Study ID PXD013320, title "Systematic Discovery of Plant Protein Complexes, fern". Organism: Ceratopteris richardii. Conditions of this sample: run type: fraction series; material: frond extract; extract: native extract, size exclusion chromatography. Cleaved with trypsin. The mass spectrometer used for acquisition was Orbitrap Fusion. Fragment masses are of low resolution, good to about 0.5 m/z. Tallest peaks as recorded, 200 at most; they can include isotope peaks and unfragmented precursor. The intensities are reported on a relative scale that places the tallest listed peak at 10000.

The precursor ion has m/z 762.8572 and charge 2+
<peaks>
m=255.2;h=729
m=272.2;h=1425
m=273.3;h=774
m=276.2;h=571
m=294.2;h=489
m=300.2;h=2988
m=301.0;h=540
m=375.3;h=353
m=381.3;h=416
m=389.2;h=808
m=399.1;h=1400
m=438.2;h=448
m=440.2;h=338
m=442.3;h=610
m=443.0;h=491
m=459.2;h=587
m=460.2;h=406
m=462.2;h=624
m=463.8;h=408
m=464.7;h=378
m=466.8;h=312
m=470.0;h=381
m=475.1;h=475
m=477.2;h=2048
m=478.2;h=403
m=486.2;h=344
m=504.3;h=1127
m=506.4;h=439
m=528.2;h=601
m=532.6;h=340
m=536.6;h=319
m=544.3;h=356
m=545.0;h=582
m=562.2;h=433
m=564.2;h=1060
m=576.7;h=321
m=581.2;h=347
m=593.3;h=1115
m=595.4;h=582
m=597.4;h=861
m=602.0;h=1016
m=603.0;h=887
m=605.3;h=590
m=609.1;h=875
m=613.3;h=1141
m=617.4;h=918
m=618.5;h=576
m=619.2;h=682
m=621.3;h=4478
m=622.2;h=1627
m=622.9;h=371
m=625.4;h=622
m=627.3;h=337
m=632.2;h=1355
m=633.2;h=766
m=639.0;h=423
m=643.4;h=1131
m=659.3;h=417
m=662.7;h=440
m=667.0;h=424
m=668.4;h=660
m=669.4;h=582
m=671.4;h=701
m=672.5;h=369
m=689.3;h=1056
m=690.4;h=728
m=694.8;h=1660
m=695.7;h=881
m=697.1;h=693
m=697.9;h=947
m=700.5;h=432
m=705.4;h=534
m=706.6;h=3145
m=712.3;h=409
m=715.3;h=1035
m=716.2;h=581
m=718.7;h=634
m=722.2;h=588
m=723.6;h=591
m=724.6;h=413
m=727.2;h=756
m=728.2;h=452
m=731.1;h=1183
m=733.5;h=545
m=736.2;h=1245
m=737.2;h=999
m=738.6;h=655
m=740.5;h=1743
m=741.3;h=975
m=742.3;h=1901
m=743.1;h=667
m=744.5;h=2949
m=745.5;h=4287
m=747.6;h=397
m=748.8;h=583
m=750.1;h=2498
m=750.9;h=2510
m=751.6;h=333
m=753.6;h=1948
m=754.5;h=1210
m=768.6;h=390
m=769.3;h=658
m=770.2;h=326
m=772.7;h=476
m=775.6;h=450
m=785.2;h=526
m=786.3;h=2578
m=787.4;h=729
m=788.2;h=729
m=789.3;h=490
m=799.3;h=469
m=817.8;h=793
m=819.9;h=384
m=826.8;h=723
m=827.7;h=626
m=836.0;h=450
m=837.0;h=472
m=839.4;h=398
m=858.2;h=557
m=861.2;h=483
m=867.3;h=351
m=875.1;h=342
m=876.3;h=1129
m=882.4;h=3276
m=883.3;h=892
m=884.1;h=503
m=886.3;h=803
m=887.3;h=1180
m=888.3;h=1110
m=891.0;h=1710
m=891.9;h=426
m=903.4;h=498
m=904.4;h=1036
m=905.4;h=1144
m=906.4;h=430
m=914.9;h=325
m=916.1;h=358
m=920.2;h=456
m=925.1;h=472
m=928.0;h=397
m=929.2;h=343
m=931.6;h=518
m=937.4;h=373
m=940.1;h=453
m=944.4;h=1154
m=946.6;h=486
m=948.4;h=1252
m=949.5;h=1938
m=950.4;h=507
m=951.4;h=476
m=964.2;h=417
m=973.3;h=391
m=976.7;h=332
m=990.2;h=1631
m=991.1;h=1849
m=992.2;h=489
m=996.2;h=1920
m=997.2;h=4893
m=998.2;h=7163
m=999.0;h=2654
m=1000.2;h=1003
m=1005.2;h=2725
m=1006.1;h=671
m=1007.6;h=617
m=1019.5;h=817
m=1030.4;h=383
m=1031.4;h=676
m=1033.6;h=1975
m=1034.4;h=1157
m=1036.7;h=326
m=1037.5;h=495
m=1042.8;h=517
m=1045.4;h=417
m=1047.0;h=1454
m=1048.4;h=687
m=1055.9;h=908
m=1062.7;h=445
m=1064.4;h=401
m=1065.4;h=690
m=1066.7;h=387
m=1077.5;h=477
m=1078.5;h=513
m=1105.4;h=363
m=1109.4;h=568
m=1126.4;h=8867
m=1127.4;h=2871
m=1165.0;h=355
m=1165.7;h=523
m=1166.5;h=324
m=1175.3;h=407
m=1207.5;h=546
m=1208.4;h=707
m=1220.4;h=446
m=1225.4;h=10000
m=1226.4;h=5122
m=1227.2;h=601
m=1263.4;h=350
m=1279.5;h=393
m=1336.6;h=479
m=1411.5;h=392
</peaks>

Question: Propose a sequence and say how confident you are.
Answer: IWVEDNFGSGSSAR 0.99

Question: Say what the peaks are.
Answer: 272.2: a2, 300.2: b2, 399.1: b3, 477.2: y5, 478.2: y5 M+1, 528.2: b4, 564.2: y6, 613.3: y12++, 621.3: y7, 622.2: y7 M+1, 643.4: b5, 706.6: y13++, 882.4: y9, 883.3: y9 M+1, 886.3: b7-H2O, 904.4: b7, 944.4: b8-NH3, 997.2: y10, 1030.4: b9-H2O, 1031.4: b9-NH3, 1048.4: b9, 1105.4: b10, 1126.4: y11, 1127.4: y11 M+1, 1207.5: y12-H2O, 1225.4: y12, 1226.4: y12 M+1, 1279.5: b12, 1411.5: y13

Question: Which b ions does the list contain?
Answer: b2, b3, b4, b5, b7, b9, b10 and b12.

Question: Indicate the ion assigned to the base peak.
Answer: The peak at m/z 1225.4 belongs to y12, i.e. the last 12 residues (VEDNFGSGSSAR), charge 1+.

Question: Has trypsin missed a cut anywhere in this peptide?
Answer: No.

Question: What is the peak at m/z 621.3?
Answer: The peak at m/z 621.3 is the ion y7, which here means the last 7 residues (GSGSSAR), charge 1+.